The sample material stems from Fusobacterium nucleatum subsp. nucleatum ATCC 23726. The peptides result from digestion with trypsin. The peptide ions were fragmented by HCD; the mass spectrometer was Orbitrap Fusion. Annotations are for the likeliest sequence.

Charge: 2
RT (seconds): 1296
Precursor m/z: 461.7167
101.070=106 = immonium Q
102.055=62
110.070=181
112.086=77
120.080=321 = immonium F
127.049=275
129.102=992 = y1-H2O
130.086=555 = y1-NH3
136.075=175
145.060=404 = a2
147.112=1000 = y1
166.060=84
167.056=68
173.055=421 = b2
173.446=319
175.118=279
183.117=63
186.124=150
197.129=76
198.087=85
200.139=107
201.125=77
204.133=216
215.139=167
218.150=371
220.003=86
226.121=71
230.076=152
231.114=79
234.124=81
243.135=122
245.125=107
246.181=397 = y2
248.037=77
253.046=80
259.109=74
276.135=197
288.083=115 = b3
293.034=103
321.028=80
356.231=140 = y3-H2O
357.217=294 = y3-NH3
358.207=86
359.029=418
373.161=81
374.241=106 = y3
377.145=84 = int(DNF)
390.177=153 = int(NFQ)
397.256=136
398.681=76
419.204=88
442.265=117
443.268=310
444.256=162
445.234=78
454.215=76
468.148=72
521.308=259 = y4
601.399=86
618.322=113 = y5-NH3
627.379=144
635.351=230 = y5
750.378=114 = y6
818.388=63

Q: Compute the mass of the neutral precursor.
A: The m/z less the proton mass (1.00728), all multiplied by 2, is 921.419 Da.

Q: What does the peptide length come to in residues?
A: The peptide is 8 residues long.

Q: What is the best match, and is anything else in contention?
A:
1) DGDNFQVK (confident, 99%)

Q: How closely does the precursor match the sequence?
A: The calculated value is m/z 461.7169, and the resulting error is -0.4 ppm.

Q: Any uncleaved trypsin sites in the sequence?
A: There are none.

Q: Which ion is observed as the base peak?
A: m/z 147.112 is due to y1, that is, the last residue (K), charge 1+.